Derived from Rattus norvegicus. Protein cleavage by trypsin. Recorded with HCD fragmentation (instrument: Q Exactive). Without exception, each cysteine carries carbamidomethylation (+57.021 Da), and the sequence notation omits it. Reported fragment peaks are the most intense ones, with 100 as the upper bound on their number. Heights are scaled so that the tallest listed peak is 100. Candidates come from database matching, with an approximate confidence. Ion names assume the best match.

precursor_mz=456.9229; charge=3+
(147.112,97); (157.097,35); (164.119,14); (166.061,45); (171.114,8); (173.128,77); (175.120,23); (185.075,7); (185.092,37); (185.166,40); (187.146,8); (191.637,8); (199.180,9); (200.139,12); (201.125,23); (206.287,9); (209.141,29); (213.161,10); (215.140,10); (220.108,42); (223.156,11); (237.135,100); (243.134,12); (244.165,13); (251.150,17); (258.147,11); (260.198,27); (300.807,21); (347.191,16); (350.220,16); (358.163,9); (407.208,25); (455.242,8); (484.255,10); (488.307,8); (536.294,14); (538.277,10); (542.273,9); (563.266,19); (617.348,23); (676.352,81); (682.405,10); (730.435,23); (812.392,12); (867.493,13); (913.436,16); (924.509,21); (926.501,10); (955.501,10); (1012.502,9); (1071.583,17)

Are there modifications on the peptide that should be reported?
The answer is no.

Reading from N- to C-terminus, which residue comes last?
K, lysine.

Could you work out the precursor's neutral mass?
It comes to 1367.747 Da, via (m/z − 1.00728) × 3.

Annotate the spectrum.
{"y1": 147.112, "y2": 260.198, "y4": 488.307, "y5": 617.348, "y6": 730.435, "y7": 867.493, "y8": 924.509, "y9": 1071.583, "y9++": 536.294, "b2": 185.092, "b5-H2O": 484.255, "a2": 157.097, "internal EEV": 358.163, "internal IFGH": 455.242}

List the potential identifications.
  PSIFGHIEEVLK (confidence 99%)